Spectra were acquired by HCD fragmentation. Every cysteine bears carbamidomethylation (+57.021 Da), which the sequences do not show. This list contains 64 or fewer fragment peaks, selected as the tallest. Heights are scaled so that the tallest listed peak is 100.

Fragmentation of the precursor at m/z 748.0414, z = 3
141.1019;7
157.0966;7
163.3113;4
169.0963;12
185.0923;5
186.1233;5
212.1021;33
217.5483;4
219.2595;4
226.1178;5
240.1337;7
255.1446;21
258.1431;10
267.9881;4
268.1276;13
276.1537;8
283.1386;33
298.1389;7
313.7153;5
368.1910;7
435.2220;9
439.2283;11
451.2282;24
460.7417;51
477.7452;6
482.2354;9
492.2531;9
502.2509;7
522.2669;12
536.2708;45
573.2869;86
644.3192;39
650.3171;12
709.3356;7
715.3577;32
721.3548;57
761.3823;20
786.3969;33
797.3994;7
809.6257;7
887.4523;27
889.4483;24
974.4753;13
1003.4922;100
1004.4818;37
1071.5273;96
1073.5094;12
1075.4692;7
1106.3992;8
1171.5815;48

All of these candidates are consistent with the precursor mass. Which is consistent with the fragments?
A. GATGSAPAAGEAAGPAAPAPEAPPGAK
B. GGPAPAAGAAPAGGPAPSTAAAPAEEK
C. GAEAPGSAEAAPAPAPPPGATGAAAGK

Candidate B: GGPAPAAGAAPAGGPAPSTAAAPAEEK. Series b and y, matched ions: 0 for A, 19 for B and 0 for C.

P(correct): 0.99
Interpreted peaks:
276.1537: y2
573.2869: y5
644.3192: y6
715.3577: y7
786.3969: y8
887.4523: y9
974.4753: y10
1071.5273: y11
536.2708: y11^2
761.3823: y17^2
212.1021: b3
283.1386: b4
451.2282: b6
522.2669: b7
650.3171: b9
721.3548: b10
889.4483: b12
1003.4922: b14
1171.5815: b16
258.1431: y2-18
435.2220: y9-18^2
255.1446: a4
141.1019: int PA-28
157.0966: int PS-28
169.0963: int PA
185.0923: int PS
226.1178: int GPA
240.1337: int APA
298.1389: int PAE
368.1910: int PAAGA
439.2283: int PAAGAA